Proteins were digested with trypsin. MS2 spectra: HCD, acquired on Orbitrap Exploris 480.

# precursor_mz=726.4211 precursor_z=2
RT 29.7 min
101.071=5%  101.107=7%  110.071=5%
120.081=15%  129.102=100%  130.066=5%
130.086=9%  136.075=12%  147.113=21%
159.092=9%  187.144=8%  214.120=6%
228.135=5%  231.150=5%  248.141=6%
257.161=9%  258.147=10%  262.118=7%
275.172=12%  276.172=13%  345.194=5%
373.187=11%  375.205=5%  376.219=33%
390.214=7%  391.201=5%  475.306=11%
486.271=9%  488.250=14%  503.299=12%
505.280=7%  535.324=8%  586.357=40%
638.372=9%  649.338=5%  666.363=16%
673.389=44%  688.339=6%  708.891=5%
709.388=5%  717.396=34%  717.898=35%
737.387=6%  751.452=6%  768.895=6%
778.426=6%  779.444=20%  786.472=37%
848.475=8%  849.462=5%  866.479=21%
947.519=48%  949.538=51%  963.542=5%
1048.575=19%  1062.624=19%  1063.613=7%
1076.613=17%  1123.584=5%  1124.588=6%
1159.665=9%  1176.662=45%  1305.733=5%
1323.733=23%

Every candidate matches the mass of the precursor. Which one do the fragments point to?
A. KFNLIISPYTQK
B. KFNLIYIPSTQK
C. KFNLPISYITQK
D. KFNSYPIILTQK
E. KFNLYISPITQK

Option E.

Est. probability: 0.99
Peaks accounted for:
imm. Q: 101.071
a(1): 101.107
imm. F: 120.081
y(1)-H2O: 129.102
y(1)-NH3: 130.086
imm. Y: 136.075
y(1): 147.113
int. NL: 228.135
y(2)-H2O: 257.161
y(2)-NH3: 258.147
int. FN: 262.118
y(2): 275.172
b(2): 276.172
b(3)-NH3: 373.187
int. FNL: 375.205
y(3): 376.219
b(3): 390.214
int. NLY: 391.201
a(4): 475.306
b(4)-NH3: 486.271
b(4): 503.299
y(5): 586.357
a(5): 638.372
b(5)-NH3: 649.338
b(5): 666.363
y(6): 673.389
parent-NH3++: 717.898
a(6): 751.452
b(6): 779.444
y(7): 786.472
b(7)-H2O: 848.475
b(7): 866.479
y(8): 949.538
b(8): 963.542
y(9): 1062.624
b(9): 1076.613
b(10)-H2O: 1159.665
y(10): 1176.662
b(11): 1305.733
y(11): 1323.733
Likely co-fragmented peptide: QFKTPISDFGAIK, charge 2, m/z 726.40; its peaks: b(4) 505.280, y(5) 535.324, y(7) 737.387, y(9) 947.519, y(10) 1048.575